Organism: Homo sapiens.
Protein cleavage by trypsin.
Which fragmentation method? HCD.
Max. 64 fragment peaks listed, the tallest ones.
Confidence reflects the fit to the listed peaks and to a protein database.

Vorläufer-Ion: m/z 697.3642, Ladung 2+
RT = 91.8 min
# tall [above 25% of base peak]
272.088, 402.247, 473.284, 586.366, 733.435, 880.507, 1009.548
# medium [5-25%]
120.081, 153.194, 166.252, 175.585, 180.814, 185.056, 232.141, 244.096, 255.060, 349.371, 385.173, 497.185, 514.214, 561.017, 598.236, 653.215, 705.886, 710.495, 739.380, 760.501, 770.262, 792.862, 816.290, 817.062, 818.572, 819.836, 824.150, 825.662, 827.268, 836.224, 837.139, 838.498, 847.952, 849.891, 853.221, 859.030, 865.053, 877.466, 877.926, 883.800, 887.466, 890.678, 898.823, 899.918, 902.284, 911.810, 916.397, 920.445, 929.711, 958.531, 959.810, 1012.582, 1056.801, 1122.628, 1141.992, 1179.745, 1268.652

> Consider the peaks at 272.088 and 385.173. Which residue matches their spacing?
With a residue mass of 113.084, leucine or isoleucine (L/I) matches the gap of 113.085.

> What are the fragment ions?
y2 (232.14), y4 (402.25), y5 (473.28), y6 (586.37), y7 (733.44), y8 (880.51), y9 (1009.55), y10 (1122.63), b2 (272.09), b3 (385.17), b4 (514.21), b2-NH3 (255.06), b4-NH3 (497.19), a2 (244.10), imm F (120.08)

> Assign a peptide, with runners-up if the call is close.
(ac)-DNLEFFLAGIGR
Confidence in the match: strong, 90%

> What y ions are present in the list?
y2, y4, y5, y6, y7, y8, y9 and y10.

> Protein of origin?
Fatty acid synthase (FASN, P49327), residues 791 to 802.